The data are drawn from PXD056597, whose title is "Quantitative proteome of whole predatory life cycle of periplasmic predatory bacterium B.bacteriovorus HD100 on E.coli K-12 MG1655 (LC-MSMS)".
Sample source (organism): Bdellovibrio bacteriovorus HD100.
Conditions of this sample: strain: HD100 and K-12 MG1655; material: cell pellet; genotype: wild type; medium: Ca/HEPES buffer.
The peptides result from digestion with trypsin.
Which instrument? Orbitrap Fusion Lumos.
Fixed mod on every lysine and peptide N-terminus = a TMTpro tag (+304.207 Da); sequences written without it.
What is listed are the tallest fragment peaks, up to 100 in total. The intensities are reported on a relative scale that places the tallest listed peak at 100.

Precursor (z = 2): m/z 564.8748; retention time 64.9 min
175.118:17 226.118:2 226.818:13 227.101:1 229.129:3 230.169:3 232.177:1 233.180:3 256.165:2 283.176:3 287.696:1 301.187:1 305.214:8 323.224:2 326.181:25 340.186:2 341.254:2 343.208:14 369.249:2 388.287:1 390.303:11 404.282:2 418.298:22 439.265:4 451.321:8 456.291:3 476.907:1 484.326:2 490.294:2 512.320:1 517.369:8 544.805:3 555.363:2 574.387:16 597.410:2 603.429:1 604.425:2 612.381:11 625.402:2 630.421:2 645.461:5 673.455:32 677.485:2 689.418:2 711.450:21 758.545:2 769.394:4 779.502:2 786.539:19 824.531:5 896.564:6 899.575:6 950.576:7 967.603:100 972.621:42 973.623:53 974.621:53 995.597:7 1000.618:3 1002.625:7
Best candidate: IVGVIPAR
Confidence in the match: firm
Mods: only the fixed ones; Molecular formula: C46[13C]7H94N12[15N]2O12; Theoretical neutral mass: 1127.7351 Da; Mass error: -0.1 ppm; Explained intensity: 39%; Bond coverage: 6 of 7; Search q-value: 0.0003; Protein: 3-deoxy-manno-octulosonate cytidylyltransferase (kdsB, Q6MPP1); Position in protein: 3-10; Species: Bdellovibrio bacteriovorus; Residues the ladder does not order: P6-A7
Peak assignments:
175.118	y1
229.129	y2-17
256.165	int(VGV)
305.214	intact tag
326.181	y3-17
343.208	y3
369.249	int(VGVI)
390.303	a1
418.298	b1
439.265	y4-17
456.291	y4
517.369	b2
555.363	y5
574.387	b3
612.381	y6
645.461	a4
673.455	b4
711.450	y7
758.545	a5
786.539	b5